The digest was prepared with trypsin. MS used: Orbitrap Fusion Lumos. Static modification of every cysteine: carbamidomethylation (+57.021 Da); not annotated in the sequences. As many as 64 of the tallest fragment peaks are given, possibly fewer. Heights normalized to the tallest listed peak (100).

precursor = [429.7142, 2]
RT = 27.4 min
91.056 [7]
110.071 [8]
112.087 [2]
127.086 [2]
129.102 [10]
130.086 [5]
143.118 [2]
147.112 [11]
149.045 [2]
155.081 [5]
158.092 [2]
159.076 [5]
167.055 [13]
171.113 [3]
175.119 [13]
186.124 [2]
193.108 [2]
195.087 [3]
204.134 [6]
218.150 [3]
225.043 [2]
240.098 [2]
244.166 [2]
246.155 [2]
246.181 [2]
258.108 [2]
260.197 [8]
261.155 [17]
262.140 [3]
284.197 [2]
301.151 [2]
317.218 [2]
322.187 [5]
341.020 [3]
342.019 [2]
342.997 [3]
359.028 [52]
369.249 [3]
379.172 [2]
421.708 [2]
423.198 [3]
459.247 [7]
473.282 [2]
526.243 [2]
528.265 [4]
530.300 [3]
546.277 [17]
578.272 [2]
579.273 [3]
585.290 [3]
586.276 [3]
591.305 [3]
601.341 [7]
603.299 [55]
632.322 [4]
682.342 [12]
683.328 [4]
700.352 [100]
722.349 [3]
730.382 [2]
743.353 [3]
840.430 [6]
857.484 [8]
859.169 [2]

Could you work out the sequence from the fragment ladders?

The neutral mass is 857.414 Da for the 2+ precursor at m/z 429.7142.

y series, read from the C-terminus, starting from water plus a proton (19.018):
y1 175.119: +156.101 = R
y2 322.187: +147.068 = F
y3 459.247: +137.060 = H
y4 546.277: +87.030 = S
y5 603.299: +57.022 = G
y6 700.352: +97.053 = P
From the final y ion to the full peptide (MH+): 158.07 = a gap that may be A + S, or G + T (this step gives no order)

These steps get as far as <158.07>PGSHFR, leaving the gaps open.

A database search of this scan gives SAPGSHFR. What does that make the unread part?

158.07: SA, 158.069 by calculation
Peptide mass: 857.414 Da (calculated).

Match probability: 0.99
Annotation:
700.352,y6
603.299,y5
546.277,y4
175.119,y1
682.342,y6-H2O
110.071,immonium H
459.247,y3
159.076,b2
322.187,y2
155.081,int PG
683.328,y6-NH3
528.265,y4-H2O
586.276,y5-NH3
585.290,y5-H2O
127.086,int PG-CO
158.092,y1-NH3
526.243,int PGSHF
379.172,int PGSH
112.087,immonium R-NH3